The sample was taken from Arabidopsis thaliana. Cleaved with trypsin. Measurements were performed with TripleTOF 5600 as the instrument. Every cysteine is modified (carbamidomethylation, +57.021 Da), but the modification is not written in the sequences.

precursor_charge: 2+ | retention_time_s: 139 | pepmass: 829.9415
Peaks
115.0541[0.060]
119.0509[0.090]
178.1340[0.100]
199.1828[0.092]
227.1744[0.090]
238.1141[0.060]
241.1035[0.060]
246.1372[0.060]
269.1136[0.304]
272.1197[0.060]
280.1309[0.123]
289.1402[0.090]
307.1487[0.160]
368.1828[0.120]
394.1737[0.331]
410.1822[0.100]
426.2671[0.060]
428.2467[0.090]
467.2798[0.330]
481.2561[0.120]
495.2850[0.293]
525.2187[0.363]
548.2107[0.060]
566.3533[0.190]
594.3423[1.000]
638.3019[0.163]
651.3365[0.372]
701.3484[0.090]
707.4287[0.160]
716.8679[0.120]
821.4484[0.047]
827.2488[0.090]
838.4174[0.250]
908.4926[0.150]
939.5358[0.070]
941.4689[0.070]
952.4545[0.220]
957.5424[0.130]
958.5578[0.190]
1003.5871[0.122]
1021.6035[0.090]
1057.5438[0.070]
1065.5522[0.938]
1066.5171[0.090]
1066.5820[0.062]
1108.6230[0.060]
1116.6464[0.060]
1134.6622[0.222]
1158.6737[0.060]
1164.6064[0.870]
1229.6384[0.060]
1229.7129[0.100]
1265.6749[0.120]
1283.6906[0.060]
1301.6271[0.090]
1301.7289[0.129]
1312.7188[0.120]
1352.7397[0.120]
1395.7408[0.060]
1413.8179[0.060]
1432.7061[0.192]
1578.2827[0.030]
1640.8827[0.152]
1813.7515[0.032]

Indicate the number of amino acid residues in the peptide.
Residues: 14.

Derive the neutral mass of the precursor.
The value is 1657.868 Da, the product of (m/z − 1.00728) and 2.

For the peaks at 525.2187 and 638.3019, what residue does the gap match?
Measured gap 113.0832 versus residue mass 113.0841: a match to leucine or isoleucine (L/I).

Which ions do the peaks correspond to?
199.1828: a2+, 227.1744: b2+, 307.1487: y2+, 394.1737: y3+, 428.2467: int(INSL), 481.2561: int(IMHV), 525.2187: y4+, 594.3423: b5+, 638.3019: y5+, 651.3365: y11++, 707.4287: b6+, 716.8679: y12++, 838.4174: y7+, 908.4926: b8+, 952.4545: y8+, 1003.5871: b9-H2O+, 1021.6035: b9+, 1065.5522: y9+, 1116.6464: b10-H2O+, 1134.6622: b10+, 1164.6064: y10+, 1352.7397: b12+, 1432.7061: y12+

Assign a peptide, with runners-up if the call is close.
LIMHVINSLLMSCK
Match probability: 0.99
Lower-ranked matches: none